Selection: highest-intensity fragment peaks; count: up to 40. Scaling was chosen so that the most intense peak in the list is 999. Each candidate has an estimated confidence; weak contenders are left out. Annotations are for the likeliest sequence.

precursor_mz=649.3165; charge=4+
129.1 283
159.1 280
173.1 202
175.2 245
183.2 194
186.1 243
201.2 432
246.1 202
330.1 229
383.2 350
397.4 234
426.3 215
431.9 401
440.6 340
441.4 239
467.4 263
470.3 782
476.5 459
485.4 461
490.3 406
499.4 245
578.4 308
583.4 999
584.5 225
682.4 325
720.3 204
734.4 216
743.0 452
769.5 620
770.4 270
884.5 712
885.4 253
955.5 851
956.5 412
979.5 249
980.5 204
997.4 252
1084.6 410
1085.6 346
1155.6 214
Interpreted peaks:
mz,ion
175.2,y1 +R
246.1,y2 +A
383.2,y3 +H
470.3,y4 +S
583.4,y5 +L
682.4,y6 +V
769.5,y7 +S
884.5,y8 +D
955.5,y9 +A
1084.6,y10 +E
1155.6,y11 +A
578.4,y11(2+)
743.0,y15(2+)
201.2,b2 +EA
997.4,b9
499.4,b9(2+)
720.3,b14(2+)
979.5,b9-H2O
173.1,a2
584.5,y5 13C
770.4,y7 13C
885.4,y8 13C
956.5,y9 13C
1085.6,y10 13C
Call: EAKEHSESVISGANAEADSVLSHAR - firm
Modifications: none | Calculated mass: 2593.2368 Da | Intensity explained: 67% | Bonds covered: 14 of 24 | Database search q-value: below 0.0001 | Protein match: Cell division initiation protein (MSMEG_2416, A0QV18) | Position in protein: 65-89 | Protein's organism: Mycolicibacterium smegmatis | Observed mass: 2593.237 Da | Order not fixed by the main ion series: E1-A2, K3-V9, S11-N14

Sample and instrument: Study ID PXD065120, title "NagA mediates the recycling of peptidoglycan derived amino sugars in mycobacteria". Sample origin: Mycolicibacterium smegmatis. The digesting enzyme was trypsin. What were the spectra measured on? Orbitrap Fusion. MS2 resolution: low (0.5 m/z tolerance).